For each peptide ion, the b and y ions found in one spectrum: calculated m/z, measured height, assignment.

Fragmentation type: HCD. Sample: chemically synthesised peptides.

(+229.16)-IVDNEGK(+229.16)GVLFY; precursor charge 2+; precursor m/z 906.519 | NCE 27
x: 329.1496; intensity: 3.0; assignment: y2+ / x: 343.2543; intensity: 38.0; assignment: b1+ / x: 442.3227; intensity: 31.0; assignment: b2+ / x: 557.3496; intensity: 91.0; assignment: b3+ / x: 607.8609; intensity: 14.0; assignment: b7++ / x: 636.3716; intensity: 8.0; assignment: b8++ / x: 671.3926; intensity: 6.0; assignment: b4+ / x: 685.9058; intensity: 52.0; assignment: b9++ / x: 735.3955; intensity: 2.0; assignment: y11++ / x: 742.4479; intensity: 96.0; assignment: b10++ /
x: 800.4351; intensity: 17.0; assignment: b5+ / x: 815.9821; intensity: 100.0; assignment: b11++ / x: 857.4566; intensity: 2.0; assignment: b6+ / x: 955.5814; intensity: 3.0; assignment: y6+ / x: 1012.6029; intensity: 20.0; assignment: y7+ / x: 1141.6455; intensity: 7.0; assignment: y8+ / x: 1255.6884; intensity: 69.0; assignment: y9+ / x: 1370.7153; intensity: 29.0; assignment: y10+ / x: 1469.7838; intensity: 22.0; assignment: y11+

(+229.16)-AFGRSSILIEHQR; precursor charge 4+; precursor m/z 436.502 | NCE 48
x: 175.1190; intensity: 100.0; assignment: y1+ / x: 220.6219; intensity: 20.0; assignment: y3++ / x: 301.2073; intensity: 45.5; assignment: b1+ / x: 303.1775; intensity: 60.0; assignment: y2+ / x: 331.2028; intensity: 54.5; assignment: b4++ / x: 374.7188; intensity: 20.0; assignment: b5++ / x: 418.2348; intensity: 94.5; assignment: b6++ / x: 440.2365; intensity: 49.1; assignment: y3+ / x: 448.2757; intensity: 21.8; assignment: b2+ / x: 474.7769; intensity: 25.5; assignment: b7++ /
x: 505.2972; intensity: 16.4; assignment: b3+ / x: 531.3189; intensity: 3.6; assignment: b8++ / x: 569.2791; intensity: 21.8; assignment: y4+ / x: 682.3631; intensity: 7.3; assignment: y5+ / x: 748.4304; intensity: 1.8; assignment: b5+ / x: 835.4623; intensity: 5.5; assignment: b6+ / x: 948.5464; intensity: 3.6; assignment: b7+

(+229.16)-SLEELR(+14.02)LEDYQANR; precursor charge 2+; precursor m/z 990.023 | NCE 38
x: 175.1190; intensity: 37.0; assignment: y1+ / x: 289.1619; intensity: 7.0; assignment: y2+ / x: 317.2022; intensity: 21.0; assignment: b1+ / x: 360.1990; intensity: 7.0; assignment: y3+ / x: 430.2863; intensity: 15.0; assignment: b2+ / x: 488.2576; intensity: 4.0; assignment: y4+ / x: 559.3289; intensity: 19.0; assignment: b3+ / x: 607.3531; intensity: 5.0; assignment: b8++ / x: 646.3413; intensity: 18.0; assignment: y10++ / x: 651.3209; intensity: 100.0; assignment: y5+ /
x: 664.8666; intensity: 18.0; assignment: b9++ / x: 688.3715; intensity: 27.0; assignment: b4+ / x: 710.8626; intensity: 6.0; assignment: y11++ / x: 766.3478; intensity: 11.0; assignment: y6+ / x: 801.4556; intensity: 15.0; assignment: b5+ / x: 810.4276; intensity: 6.0; assignment: b11++ / x: 831.9259; intensity: 5.0; assignment: y13++ / x: 895.3904; intensity: 4.0; assignment: y7+ / x: 902.9676; intensity: 10.0; assignment: b13++ / x: 1008.4745; intensity: 9.0; assignment: y8+ /
x: 1328.7260; intensity: 34.0; assignment: b9+ / x: 1804.9279; intensity: 5.0; assignment: b13+

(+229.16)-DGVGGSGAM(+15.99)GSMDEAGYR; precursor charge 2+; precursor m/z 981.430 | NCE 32
x: 175.1190; intensity: 25.0; assignment: y1+ / x: 338.1823; intensity: 3.0; assignment: y2+ / x: 345.1971; intensity: 68.0; assignment: b1+ / x: 395.2037; intensity: 11.0; assignment: y3+ / x: 402.2186; intensity: 21.0; assignment: b2+ / x: 466.2408; intensity: 44.0; assignment: y4+ / x: 501.2870; intensity: 47.0; assignment: b3+ / x: 558.3085; intensity: 21.0; assignment: b4+ / x: 595.2834; intensity: 100.0; assignment: y5+ / x: 615.3300; intensity: 12.0; assignment: b5+ /
x: 702.3620; intensity: 16.0; assignment: b6+ / x: 710.3104; intensity: 7.0; assignment: y6+ / x: 759.3834; intensity: 9.0; assignment: b7+ / x: 830.4205; intensity: 22.0; assignment: b8+ / x: 841.3509; intensity: 5.0; assignment: y7+ / x: 977.4559; intensity: 7.0; assignment: b9+ / x: 985.4044; intensity: 15.0; assignment: y9+ / x: 1260.4983; intensity: 4.0; assignment: y12+ / x: 1367.5769; intensity: 8.0; assignment: b13+ / x: 1461.5734; intensity: 6.0; assignment: y15+ /
x: 1496.6195; intensity: 3.0; assignment: b14+

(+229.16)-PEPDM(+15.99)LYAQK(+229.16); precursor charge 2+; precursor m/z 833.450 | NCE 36
x: 376.2757; intensity: 44.0; assignment: y1+ / x: 456.2656; intensity: 100.0; assignment: b2+ / x: 504.3343; intensity: 27.0; assignment: y2+ / x: 575.3714; intensity: 38.0; assignment: y3+ / x: 668.3453; intensity: 79.0; assignment: b4+ / x: 738.4348; intensity: 36.0; assignment: y4+ / x: 815.3807; intensity: 7.0; assignment: b5+ / x: 851.5188; intensity: 16.0; assignment: y5+ / x: 928.4647; intensity: 5.0; assignment: b6+ / x: 998.5542; intensity: 6.0; assignment: y6+ /
x: 1091.5281; intensity: 5.0; assignment: b7+ / x: 1210.6339; intensity: 11.0; assignment: y8+

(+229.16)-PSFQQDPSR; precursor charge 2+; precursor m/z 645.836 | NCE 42
x: 175.1190; intensity: 28.0; assignment: y1+ / x: 262.1510; intensity: 2.0; assignment: y2+ / x: 359.2037; intensity: 100.0; assignment: y3+ / x: 414.2550; intensity: 9.0; assignment: b2+ / x: 561.3234; intensity: 7.0; assignment: b3+ / x: 689.3820; intensity: 7.0; assignment: b4+ / x: 817.4406; intensity: 4.0; assignment: b5+ / x: 932.4675; intensity: 16.0; assignment: b6+ / x: 964.4483; intensity: 1.0; assignment: y8+